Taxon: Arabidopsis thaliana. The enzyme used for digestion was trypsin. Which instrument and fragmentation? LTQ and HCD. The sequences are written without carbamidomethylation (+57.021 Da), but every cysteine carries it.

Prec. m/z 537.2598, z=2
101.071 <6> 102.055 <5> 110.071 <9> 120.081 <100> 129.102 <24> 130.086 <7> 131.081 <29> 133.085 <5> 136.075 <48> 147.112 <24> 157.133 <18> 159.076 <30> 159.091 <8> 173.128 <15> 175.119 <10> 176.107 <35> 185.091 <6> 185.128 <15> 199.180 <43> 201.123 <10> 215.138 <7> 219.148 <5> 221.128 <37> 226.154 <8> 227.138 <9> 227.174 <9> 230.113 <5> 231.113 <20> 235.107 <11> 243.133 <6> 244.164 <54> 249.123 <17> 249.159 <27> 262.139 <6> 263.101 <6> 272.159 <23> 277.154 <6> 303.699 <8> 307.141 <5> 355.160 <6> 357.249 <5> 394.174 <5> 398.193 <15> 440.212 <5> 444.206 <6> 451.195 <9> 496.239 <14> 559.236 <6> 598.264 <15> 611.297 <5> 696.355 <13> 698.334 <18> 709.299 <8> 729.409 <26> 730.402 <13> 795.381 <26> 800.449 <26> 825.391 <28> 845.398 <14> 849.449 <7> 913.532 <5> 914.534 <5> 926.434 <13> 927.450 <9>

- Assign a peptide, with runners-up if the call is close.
  FTESISFDK
Match confidence: secure

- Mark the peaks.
  147.11 → y1 +K
262.14 → y2 +D
496.24 → y4 +SF
696.36 → y6 +SI
825.39 → y7 +E
249.12 → b2 +FT
129.10 → y1-18
130.09 → y1-17
231.11 → b2-18
221.13 → a2
102.06 → immonium E
120.08 → immonium F

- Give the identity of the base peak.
  The signal at m/z 120.081 corresponds to immonium F, namely the immonium ion of phenylalanine.